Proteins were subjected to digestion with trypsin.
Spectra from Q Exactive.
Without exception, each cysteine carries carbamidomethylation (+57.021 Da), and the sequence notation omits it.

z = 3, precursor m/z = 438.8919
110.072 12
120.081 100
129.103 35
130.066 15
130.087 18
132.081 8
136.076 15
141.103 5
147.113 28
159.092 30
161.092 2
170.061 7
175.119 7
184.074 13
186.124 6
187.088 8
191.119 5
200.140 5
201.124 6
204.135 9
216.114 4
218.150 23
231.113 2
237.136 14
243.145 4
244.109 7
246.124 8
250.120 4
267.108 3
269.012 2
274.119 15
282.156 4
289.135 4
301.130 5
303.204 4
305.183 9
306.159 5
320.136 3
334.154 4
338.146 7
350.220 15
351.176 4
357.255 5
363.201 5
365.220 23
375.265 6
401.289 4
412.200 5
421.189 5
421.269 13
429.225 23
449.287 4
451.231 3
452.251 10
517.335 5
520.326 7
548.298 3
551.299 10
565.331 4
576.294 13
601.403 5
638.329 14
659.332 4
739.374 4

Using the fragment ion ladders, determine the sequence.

Precursor m/z 438.8919 at 3+ works out to 1313.654 Da neutral mass.

Beginning at water plus a proton (19.018), read the y ions from the C-terminus:
y1 147.113: +128.095 = K
y2 218.150: +71.037 = A
y3 365.220: +147.070 = F
y4 551.299: +186.079 = W
y5 638.329: +87.030 = S
y6 739.374: +101.045 = T
The gap from the last y ion to the whole peptide (MH+) is 575.29, which corresponds to a stretch that the mass alone does not identify

Take a proton (1.007) as the start and read the b series from the N-terminus:
b2 186.124: +185.117 = a gap (could be G + K, in either order)
b4 429.225: +243.101 = a gap (could be D + Q, or E + N, or G + W, in either order)
b5 576.294: +147.069 = F

So far the sequence reads [gap 185.117][gap 243.101]FTSWFAK, with masses in place of the unread parts.

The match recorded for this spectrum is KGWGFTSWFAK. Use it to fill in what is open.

Gap 185.117 -> KG (185.116)
Gap 243.101 -> WG (243.101)
Its calculated mass is 1313.656 Da, and the precursor gives 1313.654.

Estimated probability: 99%
Peak annotations: 147.113 = y1 | 218.150 = y2 | 365.220 = y3 | 551.299 = y4 | 638.329 = y5 | 739.374 = y6 | 186.124 = b2 | 429.225 = b4 | 576.294 = b5 | 129.103 = y1-H2O | 130.087 = y1-NH3 | 200.140 = y2-H2O | 201.124 = y2-NH3 | 412.200 = b4-NH3 | 659.332 = b6-H2O | 548.298 = a5 | 216.114 = internal GW-CO | 244.109 = internal GW | 246.124 = internal SW-CO | 274.119 = internal SW | 301.130 = internal GWG | 306.159 = internal WF-CO | 334.154 = internal WF | 421.189 = internal SWF | 120.081 = imm F | 159.092 = imm W